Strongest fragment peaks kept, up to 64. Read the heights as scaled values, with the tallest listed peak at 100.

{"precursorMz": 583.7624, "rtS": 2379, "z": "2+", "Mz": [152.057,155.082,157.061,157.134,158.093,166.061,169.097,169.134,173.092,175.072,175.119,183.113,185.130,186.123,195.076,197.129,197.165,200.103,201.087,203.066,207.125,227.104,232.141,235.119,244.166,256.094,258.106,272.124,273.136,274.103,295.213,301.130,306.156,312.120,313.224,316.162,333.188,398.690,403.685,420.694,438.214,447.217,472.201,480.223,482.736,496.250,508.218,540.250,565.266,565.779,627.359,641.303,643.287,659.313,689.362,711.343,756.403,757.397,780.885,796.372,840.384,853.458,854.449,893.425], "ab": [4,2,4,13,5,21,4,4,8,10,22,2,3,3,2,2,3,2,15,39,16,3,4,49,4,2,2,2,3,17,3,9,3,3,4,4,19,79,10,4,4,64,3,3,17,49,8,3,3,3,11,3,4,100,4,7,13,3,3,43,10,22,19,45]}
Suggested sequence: SDAPHYYTGR, probability 0.99
Elemental formula: C51H71N15O17; Monoisotopic mass: 1165.5152 Da; Precursor error: -4.3 ppm; Cleavages seen: 9 of 9; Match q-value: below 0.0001; Neutral mass: 1165.510 Da
Matched peaks: 158.093 y1-NH3+, 169.097 int. AP, 175.072 a2+, 175.119 y1+, 203.066 b2+, 207.125 int. PH-CO, 232.141 y2+, 235.119 int. PH, 256.094 b3-H2O+, 273.136 int. HY-CO, 274.103 b3+, 301.130 int. HY, 306.156 int. APH, 316.162 y3-NH3+, 333.188 y3+, 398.690 y6++, 438.214 y7-H2O++, 447.217 y7++, 480.223 a5+, 482.736 y8++, 496.250 y4+, 508.218 b5+, 540.250 y9++, 641.303 y5-H2O+, 659.313 y5+, 796.372 y6+, 893.425 y7+

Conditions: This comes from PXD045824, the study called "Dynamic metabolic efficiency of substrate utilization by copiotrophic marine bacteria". Organisms in this study: Alteromonas macleodii and Ruegeria pomeroyi DSS-3. Protein cleavage by trypsin. The data come from Orbitrap Fusion.